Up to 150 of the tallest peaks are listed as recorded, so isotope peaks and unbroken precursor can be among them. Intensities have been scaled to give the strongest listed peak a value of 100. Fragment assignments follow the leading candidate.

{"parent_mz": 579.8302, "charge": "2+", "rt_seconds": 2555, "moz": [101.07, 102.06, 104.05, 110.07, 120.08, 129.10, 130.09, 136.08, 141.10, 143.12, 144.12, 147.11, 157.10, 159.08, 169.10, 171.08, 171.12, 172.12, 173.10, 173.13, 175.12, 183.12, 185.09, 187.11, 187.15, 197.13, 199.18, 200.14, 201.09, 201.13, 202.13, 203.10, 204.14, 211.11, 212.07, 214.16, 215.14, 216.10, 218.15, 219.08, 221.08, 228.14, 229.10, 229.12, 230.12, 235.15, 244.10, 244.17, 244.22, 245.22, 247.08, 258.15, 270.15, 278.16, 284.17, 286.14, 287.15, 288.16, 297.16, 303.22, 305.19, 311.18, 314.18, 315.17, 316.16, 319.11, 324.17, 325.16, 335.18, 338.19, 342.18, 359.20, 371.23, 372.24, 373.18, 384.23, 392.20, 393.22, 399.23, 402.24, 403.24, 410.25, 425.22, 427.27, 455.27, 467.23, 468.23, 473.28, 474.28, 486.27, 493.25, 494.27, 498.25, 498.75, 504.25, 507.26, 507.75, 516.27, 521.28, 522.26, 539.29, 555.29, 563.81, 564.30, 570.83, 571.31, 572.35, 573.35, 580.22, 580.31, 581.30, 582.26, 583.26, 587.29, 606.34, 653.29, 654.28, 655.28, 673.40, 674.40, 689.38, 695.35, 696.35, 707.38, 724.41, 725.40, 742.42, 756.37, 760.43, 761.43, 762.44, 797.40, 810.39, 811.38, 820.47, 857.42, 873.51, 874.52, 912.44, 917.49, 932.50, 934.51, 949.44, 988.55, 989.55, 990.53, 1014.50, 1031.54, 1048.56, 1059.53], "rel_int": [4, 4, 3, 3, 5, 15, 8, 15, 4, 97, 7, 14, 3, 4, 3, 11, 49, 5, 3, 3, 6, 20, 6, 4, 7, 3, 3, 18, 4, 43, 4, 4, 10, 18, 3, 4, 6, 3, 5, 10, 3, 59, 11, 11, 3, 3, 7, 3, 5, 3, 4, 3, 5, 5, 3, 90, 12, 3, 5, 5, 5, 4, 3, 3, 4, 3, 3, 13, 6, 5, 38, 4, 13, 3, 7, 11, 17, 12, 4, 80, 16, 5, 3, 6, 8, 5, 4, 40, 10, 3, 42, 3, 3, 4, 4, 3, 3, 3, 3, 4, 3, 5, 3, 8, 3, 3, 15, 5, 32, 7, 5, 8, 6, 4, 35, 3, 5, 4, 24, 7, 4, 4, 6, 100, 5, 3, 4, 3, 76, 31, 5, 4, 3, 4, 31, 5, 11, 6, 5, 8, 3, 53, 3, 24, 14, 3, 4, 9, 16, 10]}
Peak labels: 147.11 is y1 +K | 204.14 is y2 +G | 305.19 is y3 +T | 402.24 is y4 +P | 473.28 is y5 +A | 572.35 is y6 +V | 673.40 is y7 +T | 760.43 is y8 +S | 873.51 is y9 +I | 988.55 is y10 +D | 171.12 is b2 +GI | 286.14 is b3 +D | 399.23 is b4 +I | 129.10 is y1-H2O | 130.09 is y1-NH3 | 187.11 is y2-NH3 | 288.16 is y3-NH3 | 384.23 is y4-H2O | 455.27 is y5-H2O | 742.42 is y8-H2O | 143.12 is a2 | 258.15 is a3 | 371.23 is a4 | 570.83 is parent-H2O^2 | 571.31 is parent-NH3^2 | 270.15 is APT internal | 316.16 is DIS internal | 359.20 is STVA internal | 144.12 is a2 iso1 | 172.12 is b2 iso1 | 287.15 is b3 iso1 | 372.24 is a4 iso1 | 403.24 is y4 iso1 | 474.28 is y5 iso1 | 573.35 is y6 iso1 | 674.40 is y7 iso1 | 761.43 is y8 iso1 | 762.44 is y8 iso2 | 874.52 is y9 iso1 | 989.55 is y10 iso1
Best candidate: GIDISTVAPTGK
Match confidence: 99%
Modified residues: none
Calculated mass: 1157.6292 Da
Precursor error: +14.4 ppm
Cleavages seen: 10 of 11
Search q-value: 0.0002
Protein match: Dihydrolipoamide acetyltransferase component of pyruvate dehydrogenase complex (RAK27_16750, A0AAW9K7Y3)
Protein positions: 246-257
Protein's organism: Carnobacterium maltaromaticum

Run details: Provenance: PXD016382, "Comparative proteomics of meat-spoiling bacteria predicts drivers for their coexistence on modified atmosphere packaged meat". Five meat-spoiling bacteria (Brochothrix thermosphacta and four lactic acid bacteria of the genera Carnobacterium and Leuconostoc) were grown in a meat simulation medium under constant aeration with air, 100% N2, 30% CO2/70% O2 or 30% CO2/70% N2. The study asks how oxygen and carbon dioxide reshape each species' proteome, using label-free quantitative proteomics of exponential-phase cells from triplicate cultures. Conditions of this sample: material: bacterial cells; medium: meat simulation medium; time: exponential growth phase. The proteins underwent trypsin digestion. Fragmentation was carried out by HCD, with Q Exactive HF-X as the instrument.